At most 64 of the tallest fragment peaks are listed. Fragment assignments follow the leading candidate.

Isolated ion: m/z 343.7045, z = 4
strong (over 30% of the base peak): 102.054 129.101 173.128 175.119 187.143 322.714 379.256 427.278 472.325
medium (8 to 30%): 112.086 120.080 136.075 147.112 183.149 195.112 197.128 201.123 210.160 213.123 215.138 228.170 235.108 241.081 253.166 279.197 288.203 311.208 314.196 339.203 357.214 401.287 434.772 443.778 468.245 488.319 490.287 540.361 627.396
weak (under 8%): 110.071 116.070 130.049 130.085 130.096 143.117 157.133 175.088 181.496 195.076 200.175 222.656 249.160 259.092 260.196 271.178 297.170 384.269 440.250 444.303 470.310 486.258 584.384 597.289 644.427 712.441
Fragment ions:
175.119: y1
444.303: y3
222.656: y3²⁺
279.197: y4²⁺
644.427: y5
322.714: y5²⁺
379.256: y6²⁺
443.778: y7²⁺
339.203: y8³⁺
228.170: b2
357.214: b3
486.258: b4
314.196: y2-NH3
427.278: y3-NH3
540.361: y4-NH3
627.396: y5-NH3
434.772: y7-H2O²⁺
210.160: b2-H2O
468.245: b4-H2O
597.289: b5-H2O
200.175: a2
173.128: internal LS-CO
201.123: internal LS
241.081: internal EE-H2O
259.092: internal EE
470.310: internal SLLR
102.054: immonium E
112.086: immonium R-NH3
Putative peptide: KVEEELSLLRR 99%
Elemental formula: C59H106N18O19; Monoisotopic mass: 1370.7882 Da; Intensity explained: 59%; Species: Toxoplasma gondii; Measured neutral mass: 1370.789 Da

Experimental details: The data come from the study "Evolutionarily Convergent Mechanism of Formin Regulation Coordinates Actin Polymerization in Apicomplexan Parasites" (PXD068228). The sample under study is from Toxoplasma gondii ME49. Sample conditions: strain: ME49; extract: in-gel tryptic digest. Cleaved with trypsin. The measurements were made on Orbitrap Eclipse.